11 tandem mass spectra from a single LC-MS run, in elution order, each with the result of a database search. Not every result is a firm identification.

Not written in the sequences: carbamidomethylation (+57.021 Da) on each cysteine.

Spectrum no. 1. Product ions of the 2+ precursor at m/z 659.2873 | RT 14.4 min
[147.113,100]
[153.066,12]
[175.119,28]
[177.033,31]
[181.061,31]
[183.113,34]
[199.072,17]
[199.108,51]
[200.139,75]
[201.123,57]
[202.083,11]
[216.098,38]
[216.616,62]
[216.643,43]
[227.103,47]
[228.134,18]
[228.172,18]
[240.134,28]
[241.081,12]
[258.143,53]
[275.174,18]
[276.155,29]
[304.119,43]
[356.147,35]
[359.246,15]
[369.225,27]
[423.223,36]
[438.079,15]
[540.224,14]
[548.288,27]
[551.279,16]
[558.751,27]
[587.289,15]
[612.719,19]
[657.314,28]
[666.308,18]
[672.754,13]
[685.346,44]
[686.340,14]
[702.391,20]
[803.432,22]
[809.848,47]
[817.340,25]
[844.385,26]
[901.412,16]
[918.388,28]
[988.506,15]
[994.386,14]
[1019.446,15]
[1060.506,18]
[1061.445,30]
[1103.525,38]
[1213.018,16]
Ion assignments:
  175.119 y1 +R
  369.225 y3 +PP
  657.314 y6 +GAC
  817.340 y7 +C
  918.388 y8 +T
  1019.446 y9 +T
  558.751 y10 2+ +P
  202.083 b2 +NS
Leading candidate: NSPTTCGACPPR
Probability: 0.90
Elemental formula: C51H84N18O19S2 | Bond coverage: 7 of 11 | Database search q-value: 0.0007 | Precursor neutral mass: 1316.560 Da

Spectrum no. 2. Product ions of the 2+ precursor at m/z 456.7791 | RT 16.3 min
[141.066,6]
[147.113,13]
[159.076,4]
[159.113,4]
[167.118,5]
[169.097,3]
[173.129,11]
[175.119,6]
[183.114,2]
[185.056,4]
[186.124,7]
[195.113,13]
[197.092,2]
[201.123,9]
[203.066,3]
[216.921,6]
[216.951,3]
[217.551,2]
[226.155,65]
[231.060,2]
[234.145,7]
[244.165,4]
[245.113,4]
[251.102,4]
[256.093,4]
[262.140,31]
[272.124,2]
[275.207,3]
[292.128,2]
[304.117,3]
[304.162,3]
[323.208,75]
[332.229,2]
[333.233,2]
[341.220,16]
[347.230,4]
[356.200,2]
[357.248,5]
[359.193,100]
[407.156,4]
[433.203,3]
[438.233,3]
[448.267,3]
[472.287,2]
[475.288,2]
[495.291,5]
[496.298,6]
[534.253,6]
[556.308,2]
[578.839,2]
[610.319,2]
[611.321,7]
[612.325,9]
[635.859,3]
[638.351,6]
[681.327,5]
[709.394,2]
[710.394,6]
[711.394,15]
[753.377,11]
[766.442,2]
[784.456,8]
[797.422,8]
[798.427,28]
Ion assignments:
  147.113 y1 +K
  357.248 y3 +PL
  784.456 y7
  186.124 b2 +KG
  556.308 b5 +IQE
  766.442 b7 +PL
  169.097 b2-NH3
  448.267 precursor-NH3 2+
Leading candidate: KGIQEPLK
Probability: 0.85
Elemental formula: C41H73N11O12 | Bond coverage: 4 of 7 | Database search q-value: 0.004 | Precursor neutral mass: 911.544 Da

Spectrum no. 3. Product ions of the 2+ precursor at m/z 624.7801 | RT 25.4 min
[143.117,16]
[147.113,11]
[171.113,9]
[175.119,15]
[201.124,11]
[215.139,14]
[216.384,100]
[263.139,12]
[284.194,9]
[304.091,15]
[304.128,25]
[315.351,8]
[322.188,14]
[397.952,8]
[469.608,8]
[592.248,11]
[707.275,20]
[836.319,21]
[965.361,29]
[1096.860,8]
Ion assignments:
  175.119 y1 +R
  592.248 y5
  707.275 y6 +D
  836.319 y7 +E
  965.361 y8 +E
  171.113 b2 +GL
  284.194 b3 +I
  143.117 a2
Leading candidate: GLIEEDEACGR
Probability: 0.99
Elemental formula: C49H81N15O21S | Bond coverage: 6 of 10 | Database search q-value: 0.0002 | Precursor neutral mass: 1247.546 Da

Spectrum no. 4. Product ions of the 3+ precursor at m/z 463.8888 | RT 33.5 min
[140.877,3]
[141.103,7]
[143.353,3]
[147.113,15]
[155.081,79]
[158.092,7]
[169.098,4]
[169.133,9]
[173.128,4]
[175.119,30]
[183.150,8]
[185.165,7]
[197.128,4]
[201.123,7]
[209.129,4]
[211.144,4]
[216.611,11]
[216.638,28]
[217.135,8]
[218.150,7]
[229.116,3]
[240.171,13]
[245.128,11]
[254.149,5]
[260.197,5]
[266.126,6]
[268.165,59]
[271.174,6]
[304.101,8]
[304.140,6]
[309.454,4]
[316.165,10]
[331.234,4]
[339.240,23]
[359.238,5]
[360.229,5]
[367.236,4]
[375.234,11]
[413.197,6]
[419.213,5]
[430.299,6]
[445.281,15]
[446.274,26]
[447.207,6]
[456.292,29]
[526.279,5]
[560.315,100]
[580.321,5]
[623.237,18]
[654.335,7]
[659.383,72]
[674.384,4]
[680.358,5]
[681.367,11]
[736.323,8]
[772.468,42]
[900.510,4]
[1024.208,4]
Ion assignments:
  175.119 y1 +R
  623.237 y4 +CCQ
  736.323 y5 +L
  266.126 b3 +GAH
  413.197 b4 +F
  526.279 b5 +I
  654.335 b6 +Q
  158.092 y1-NH3
Leading candidate: GAHFIQLCCQR
Probability: 0.90
Elemental formula: C58H92N20O16S2 | Bond coverage: 6 of 10 | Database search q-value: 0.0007 | Precursor neutral mass: 1388.645 Da

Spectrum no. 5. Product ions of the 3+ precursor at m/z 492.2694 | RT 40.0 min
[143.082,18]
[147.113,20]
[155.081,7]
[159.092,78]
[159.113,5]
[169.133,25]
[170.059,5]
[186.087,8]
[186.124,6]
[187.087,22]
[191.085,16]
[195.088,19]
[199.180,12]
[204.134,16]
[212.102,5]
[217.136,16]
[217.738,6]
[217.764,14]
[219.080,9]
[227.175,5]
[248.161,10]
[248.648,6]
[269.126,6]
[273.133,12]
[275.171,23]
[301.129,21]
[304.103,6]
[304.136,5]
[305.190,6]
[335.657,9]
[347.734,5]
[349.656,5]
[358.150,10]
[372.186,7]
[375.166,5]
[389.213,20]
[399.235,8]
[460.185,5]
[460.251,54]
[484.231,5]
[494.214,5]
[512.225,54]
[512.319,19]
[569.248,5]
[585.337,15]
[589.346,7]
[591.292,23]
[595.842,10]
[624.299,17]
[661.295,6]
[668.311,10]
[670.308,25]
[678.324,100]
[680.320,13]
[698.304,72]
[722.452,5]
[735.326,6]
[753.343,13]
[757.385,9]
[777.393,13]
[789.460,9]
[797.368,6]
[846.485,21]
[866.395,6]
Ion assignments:
  147.113 y1 +K
  248.161 y2 +T
  624.299 y6
  753.343 y7 +E
  399.235 b3 +IER
  512.319 b4 +L
  305.190 b5 2+ +P
  722.452 b6 +L
  735.326 y7-H2O
Leading candidate: IERLPLEGSTMTK
Probability: 0.90
Elemental formula: C63H111N17O21S | Bond coverage: 7 of 12 | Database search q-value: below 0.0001 | Precursor neutral mass: 1473.786 Da
Apparently also in the isolation window: HYGPGWVSMANAGK, 3+, precursor 492.23. Ions: y2 204.134, y3 275.171, b2 301.129, b3 358.150, y4 389.213, y5 460.251, b5 512.225, y6 591.292, y7 678.324, b6 698.304, y8 777.393, b7 797.368

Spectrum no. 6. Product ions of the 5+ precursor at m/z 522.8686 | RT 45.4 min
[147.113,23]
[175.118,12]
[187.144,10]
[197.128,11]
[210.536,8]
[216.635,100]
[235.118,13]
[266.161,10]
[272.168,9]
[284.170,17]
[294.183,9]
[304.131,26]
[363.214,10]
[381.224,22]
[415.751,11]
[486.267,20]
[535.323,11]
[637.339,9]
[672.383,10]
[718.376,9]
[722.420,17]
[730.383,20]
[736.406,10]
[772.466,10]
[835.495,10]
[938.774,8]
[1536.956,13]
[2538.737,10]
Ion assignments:
  147.113 y1 +K
  284.170 y2 +H
  381.224 y3 +P
  672.383 y5 +KY
  486.267 b4
  730.383 b6 +PF
  266.161 y2-H2O
  363.214 y3-H2O
Leading candidate: DRTLPFHSVIYHEDDIKYPHK
Probability: 0.90
Elemental formula: C120H176N32O34 | Bond coverage: 6 of 20 | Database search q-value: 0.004 | Precursor neutral mass: 2609.307 Da

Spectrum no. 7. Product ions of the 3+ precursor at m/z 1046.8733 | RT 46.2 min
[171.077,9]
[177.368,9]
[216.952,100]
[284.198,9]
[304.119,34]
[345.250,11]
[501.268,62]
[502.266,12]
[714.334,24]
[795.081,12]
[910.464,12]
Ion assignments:
  501.268 y4
  714.334 b6
  910.464 b8 +PV
Leading candidate: VVDREDPVPAASPVTHAGASVGPVETVPQEK
Probability: 0.60
Precursor neutral mass: 3137.598 Da

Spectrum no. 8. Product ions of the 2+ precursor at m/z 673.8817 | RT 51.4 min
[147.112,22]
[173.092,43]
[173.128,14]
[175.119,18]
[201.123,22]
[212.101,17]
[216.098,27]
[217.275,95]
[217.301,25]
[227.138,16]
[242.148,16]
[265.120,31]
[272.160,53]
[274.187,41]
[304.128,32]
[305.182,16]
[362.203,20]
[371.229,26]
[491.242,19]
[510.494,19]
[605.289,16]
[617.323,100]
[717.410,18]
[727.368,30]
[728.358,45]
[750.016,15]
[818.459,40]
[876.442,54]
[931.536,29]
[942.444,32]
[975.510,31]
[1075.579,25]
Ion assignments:
  147.112 y1 +K
  362.203 y3 +SQ
  491.242 y4 +E
  717.410 y6 +LL
  818.459 y7 +T
  931.536 y8 +I
  617.323 y11 2+ +SSQ
  201.123 b2 +LS
  173.128 a2
Leading candidate: LSSQITLLESQK
Probability: 0.99
Elemental formula: C58H103N15O21 | Bond coverage: 8 of 11 | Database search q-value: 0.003 | Precursor neutral mass: 1345.749 Da
Apparently also in the isolation window: TAVVVGTITDDVR, 2+, precursor 673.37. Ions: b2 173.092, y1 175.119, b3 272.160, y2 274.187, b4 371.229, y5 605.289, y8 876.442, y9 975.510

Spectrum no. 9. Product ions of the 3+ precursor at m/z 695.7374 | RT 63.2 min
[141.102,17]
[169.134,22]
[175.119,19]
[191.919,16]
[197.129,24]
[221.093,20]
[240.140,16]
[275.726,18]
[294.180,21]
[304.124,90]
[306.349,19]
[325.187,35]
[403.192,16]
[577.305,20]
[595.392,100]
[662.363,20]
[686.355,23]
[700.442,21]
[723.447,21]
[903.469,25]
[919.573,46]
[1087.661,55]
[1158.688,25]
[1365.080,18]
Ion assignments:
  175.119 y1 +R
  595.392 y5
  723.447 y6 +Q
  919.573 y8 +PV
  1087.661 y10 +PA
  1158.688 y11 +A
  294.180 int(PPV)
  325.187 int(PVQ)
  577.305 int(PASHIA)
Leading candidate: AGPPVPASHIAPAPVQPPLIR
Probability: 0.90
Elemental formula: C97H157N27O24 | Bond coverage: 6 of 20 | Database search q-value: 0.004 | Precursor neutral mass: 2084.190 Da

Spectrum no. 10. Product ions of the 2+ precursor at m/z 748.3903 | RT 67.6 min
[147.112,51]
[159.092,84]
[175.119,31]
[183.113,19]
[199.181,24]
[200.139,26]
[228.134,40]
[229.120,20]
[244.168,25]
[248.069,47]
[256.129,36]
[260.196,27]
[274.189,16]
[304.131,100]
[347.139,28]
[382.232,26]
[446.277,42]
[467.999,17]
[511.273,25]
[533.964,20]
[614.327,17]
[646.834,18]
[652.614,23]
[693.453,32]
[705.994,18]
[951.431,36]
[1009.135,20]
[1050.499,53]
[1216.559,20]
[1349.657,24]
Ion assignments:
  147.112 y1 +K
  260.196 y2 +L
  446.277 y3 +W
  951.431 b8
  1050.499 b9 +V
  1349.657 b11 +WL
  159.092 imm. W
Leading candidate: RMNYSDAIVWLK
Probability: 0.90
Elemental formula: C68H106N18O18S | Bond coverage: 4 of 11 | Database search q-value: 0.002 | Precursor neutral mass: 1494.766 Da

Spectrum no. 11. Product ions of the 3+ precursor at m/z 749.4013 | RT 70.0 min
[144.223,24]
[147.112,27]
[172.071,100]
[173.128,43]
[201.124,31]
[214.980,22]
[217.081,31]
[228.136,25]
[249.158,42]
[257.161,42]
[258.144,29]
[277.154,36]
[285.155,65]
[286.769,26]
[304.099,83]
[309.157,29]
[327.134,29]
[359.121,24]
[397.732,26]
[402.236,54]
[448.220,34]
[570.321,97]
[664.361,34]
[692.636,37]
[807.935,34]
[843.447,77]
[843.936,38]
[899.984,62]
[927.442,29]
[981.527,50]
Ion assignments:
  807.935 y14 2+
  843.447 y15 2+ +A
  899.984 y16 2+ +L
  981.527 y17 2+ +Y
  172.071 b2 +GN
  285.155 b3 +I
  448.220 b4 +Y
  257.161 a3
Leading candidate: GNIYLAGQNIQDVSLESLRR
Probability: 0.90
Elemental formula: C96H160N30O32 | Bond coverage: 5 of 19 | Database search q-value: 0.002 | Precursor neutral mass: 2245.182 Da

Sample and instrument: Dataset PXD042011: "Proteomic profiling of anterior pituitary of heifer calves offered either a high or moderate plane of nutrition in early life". The specimen is from Bos taurus. Recorded for this sample: material: anterior pituitary; time: 21 weeks of age. Proteins were cut into peptides with trypsin. Fragment spectra were generated by HCD and measured on Q Exactive HF.